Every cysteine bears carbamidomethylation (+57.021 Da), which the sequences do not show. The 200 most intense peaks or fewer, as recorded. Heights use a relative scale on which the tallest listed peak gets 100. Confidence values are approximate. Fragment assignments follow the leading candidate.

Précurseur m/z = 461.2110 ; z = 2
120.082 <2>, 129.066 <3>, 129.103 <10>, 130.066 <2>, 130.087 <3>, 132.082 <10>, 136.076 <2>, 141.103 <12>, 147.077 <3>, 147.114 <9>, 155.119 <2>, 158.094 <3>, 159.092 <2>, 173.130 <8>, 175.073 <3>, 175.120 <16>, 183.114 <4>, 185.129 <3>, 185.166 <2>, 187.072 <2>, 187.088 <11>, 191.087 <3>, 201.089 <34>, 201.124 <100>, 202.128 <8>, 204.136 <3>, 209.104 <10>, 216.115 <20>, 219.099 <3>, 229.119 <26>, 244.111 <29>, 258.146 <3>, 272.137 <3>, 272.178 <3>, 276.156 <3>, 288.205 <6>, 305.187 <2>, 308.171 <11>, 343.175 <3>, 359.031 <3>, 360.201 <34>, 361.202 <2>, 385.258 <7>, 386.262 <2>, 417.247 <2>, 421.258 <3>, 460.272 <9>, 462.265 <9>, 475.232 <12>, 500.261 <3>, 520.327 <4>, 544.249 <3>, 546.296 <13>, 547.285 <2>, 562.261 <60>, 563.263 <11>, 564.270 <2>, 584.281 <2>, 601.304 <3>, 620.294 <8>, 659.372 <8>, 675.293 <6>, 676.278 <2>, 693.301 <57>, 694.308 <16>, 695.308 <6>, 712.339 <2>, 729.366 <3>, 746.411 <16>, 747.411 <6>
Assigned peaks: y(1) +R (175.120) | y(3) +AN (360.201) | y(4) +D (475.232) | y(5) +S (562.261) | y(6) +M (693.301) | b(2) +DL (229.119) | y(1)-NH3 (158.094) | y(2)-NH3 (272.137) | y(3)-NH3 (343.175) | y(5)-H2O (544.249) | y(6)-H2O (675.293) | y(6)-NH3 (676.278) | a(2) (201.124) | int DA (187.072) | a(2) iso1 (202.128) | y(3) iso1 (361.202) | y(5) iso1 (563.263) | y(5) iso2 (564.270) | y(6) iso1 (694.308) | y(6) iso2 (695.308)
Proposed peptide: DLMSDANR
Confidence in the match: near certain, 99%
Modifications: none | Formula: C35H60N12O15S | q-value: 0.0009 | Protein: Glucose-6-phosphate isomerase, cytosolic (PGIC, P34795) | Protein's organism: Arabidopsis thaliana | Observed mass: 920.407 Da | Order not fixed by the main ion series: D1-L2, A6-N7

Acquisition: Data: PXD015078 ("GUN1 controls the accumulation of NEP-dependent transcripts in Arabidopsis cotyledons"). The sample material stems from Arabidopsis thaliana. The sample: strain: Col-0; genotype: wild type; material: seedlings (cotyledons); treatment: lincomycin; time: 6 days after sowing; extract: soluble protein fraction. Protein cleavage by trypsin. Source instrument: Q Exactive.